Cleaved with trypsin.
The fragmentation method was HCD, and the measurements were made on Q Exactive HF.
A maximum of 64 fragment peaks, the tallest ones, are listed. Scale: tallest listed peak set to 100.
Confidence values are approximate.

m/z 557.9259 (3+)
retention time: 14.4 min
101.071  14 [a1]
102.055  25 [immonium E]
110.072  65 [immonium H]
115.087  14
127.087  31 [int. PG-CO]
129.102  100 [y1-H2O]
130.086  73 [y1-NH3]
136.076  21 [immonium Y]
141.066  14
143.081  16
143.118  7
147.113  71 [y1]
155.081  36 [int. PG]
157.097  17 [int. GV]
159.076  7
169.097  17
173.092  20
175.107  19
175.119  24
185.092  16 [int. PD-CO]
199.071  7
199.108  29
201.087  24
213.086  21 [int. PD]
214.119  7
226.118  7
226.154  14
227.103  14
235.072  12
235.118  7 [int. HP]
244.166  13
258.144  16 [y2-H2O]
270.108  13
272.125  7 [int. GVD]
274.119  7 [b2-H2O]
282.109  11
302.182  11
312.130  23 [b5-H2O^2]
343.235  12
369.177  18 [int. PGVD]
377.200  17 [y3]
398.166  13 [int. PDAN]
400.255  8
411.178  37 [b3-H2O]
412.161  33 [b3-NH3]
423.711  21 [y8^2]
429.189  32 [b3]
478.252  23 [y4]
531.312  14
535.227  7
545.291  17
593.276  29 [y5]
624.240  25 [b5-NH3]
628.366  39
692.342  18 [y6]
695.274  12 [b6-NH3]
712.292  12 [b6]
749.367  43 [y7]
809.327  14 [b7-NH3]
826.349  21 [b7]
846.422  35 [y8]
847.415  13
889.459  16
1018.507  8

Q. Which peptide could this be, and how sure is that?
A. QYHPDANPGVDTTEK
Match confidence: 0.99